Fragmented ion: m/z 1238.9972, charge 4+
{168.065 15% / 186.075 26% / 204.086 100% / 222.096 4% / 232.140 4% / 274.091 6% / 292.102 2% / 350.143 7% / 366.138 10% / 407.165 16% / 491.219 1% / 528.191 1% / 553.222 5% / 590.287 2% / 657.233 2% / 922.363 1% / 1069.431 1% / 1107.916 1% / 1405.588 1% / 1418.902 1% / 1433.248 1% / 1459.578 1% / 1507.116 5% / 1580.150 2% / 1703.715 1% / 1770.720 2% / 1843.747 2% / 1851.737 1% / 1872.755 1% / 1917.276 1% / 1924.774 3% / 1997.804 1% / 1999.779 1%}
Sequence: unidentified

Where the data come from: Proteolytic enzyme: trypsin. The spectra were recorded with HCD fragmentation.